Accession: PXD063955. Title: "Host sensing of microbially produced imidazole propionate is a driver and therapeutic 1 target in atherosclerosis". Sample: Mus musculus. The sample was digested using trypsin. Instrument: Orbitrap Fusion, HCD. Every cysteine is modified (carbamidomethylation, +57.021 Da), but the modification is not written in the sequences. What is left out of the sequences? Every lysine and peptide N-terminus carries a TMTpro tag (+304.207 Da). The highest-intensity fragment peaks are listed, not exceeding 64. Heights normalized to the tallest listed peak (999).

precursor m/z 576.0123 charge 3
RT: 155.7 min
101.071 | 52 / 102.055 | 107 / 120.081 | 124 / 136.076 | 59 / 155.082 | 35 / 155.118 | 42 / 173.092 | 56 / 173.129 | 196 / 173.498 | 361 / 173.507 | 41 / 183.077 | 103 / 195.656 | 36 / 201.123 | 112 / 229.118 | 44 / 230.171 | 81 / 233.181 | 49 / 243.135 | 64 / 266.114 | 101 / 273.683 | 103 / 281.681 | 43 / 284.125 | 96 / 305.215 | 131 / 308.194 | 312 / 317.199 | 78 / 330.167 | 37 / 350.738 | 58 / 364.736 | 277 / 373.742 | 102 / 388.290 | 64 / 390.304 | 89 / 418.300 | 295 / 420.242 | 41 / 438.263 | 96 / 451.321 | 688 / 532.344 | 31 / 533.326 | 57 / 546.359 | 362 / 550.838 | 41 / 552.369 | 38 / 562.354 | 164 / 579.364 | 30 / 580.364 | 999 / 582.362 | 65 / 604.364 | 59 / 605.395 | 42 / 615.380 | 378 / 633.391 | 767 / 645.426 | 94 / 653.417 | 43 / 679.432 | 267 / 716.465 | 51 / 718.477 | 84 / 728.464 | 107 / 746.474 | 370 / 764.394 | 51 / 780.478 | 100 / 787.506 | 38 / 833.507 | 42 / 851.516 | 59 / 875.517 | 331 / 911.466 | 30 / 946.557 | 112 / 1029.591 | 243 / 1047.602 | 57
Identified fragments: 451.321 y1 +K | 580.364 y2 +E | 679.432 y3 +V | 780.478 y4 +T | 851.516 y5 +A | 418.300 b1 +I | 546.359 b2 +Q | 633.391 b3 +S | 746.474 b4 +L | 875.517 b5 +E | 946.557 b6 +A | 1047.602 b7 +T | 562.354 y2-H2O | 281.681 y2-H2O²⁺ | 833.507 y5-H2O | 615.380 b3-H2O | 728.464 b4-H2O | 1029.591 b7-H2O | 390.304 a1 | 605.395 a3 | 718.477 a4 | 155.082 int(AT-H2O) | 173.092 int(AT) | 173.129 int(SL-CO) | 201.123 int(SL) | 229.118 int(VE) | 243.135 int(LE) | 330.167 int(SLE) | 101.071 immonium Q | 102.055 immonium E | 305.215 tag ion
ID: IQSLEATVEK
Reliability: 99%
PTMs: only the fixed ones
Precursor mass error: -1.1 ppm
Intensity explained: 69%
Backbone bonds with an ion: 9 of 9
Residues whose order the peaks leave open: none